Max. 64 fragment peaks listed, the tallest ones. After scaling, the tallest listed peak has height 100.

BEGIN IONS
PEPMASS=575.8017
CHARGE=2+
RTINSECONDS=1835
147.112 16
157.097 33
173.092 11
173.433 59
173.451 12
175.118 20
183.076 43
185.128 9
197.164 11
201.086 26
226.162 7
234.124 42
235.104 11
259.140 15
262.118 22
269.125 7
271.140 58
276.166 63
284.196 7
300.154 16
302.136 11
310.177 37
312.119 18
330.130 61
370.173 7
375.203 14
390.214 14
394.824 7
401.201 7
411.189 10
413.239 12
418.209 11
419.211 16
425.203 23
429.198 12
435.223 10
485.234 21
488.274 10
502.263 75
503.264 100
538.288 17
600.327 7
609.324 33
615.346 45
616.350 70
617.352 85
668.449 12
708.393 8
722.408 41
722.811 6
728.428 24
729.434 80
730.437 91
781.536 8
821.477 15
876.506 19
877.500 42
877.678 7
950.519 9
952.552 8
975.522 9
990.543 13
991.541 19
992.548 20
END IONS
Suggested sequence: [Acetyl]-TGEVIALDYK - leaning
Assigned peaks: y1 (147.112); a2 (173.092); b2-18 (183.076); b2 (201.086); VIA internal (284.196); ALD internal (300.154); a3 (302.136); y2 (310.177); b3-18 (312.119); b3 (330.130); a4 (401.201); b4-18 (411.189); EVIA internal (413.239); y3 (425.203); b4 (429.198); y4 (538.288); y5 (609.324); b7-18 (708.393); y6 (722.408); y7 (821.477); y8 (950.519)

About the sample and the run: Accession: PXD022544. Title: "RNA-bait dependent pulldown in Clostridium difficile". In terms of species, the sample is from Clostridioides difficile 630. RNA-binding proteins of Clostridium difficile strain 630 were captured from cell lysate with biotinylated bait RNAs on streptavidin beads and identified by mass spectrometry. Sample conditions: strain: 630; material: cell lysate; extract: RNA-bait pull-down eluate (streptavidin beads). The protein sample was treated with trypsin for digestion. Spectra were acquired by HCD fragmentation; the instrument was Orbitrap Fusion.